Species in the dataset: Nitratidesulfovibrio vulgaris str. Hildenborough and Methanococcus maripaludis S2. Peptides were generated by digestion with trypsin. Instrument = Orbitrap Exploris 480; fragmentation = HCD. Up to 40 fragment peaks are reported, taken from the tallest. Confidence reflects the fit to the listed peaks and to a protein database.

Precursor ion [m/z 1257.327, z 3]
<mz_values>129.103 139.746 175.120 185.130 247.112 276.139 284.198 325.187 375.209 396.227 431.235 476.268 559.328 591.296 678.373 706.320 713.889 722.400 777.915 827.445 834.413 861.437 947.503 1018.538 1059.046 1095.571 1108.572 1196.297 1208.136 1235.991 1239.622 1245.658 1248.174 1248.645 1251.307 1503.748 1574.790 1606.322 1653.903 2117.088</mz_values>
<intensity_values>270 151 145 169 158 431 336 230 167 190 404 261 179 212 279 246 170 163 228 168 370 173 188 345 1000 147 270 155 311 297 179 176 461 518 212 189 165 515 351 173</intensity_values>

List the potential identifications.
ALVM[+15.9949]KPIETQLDAQVPNLAFAEENIAIKDDLMGR - 99%

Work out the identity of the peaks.
175.120 [y1], 185.130 [b2], 247.112 [int. VM[+15.9949]], 276.139 [int. M[+15.9949]K], 284.198 [b3], 325.187 [int. QVP], 375.209 [int. VM[+15.9949]K], 396.227 [int. AQVP], 431.235 [b4], 476.268 [y4], 559.328 [b5], 591.296 [y5], 678.373 [b12++], 706.320 [y6], 713.889 [b13++], 777.915 [b14++], 827.445 [b15++], 834.413 [y7], 861.437 [y15++], 947.503 [y8], 1018.538 [y9], 1059.046 [y19++], 1108.572 [y20++], 1208.136 [y22++], 1235.991 [prec-CH4SO+++], 1245.658 [y11], 1251.307 [prec-H2O+++], 1503.748 [y13], 1574.790 [y14], 1606.322 [y29++], 1653.903 [b15], 2117.088 [y19]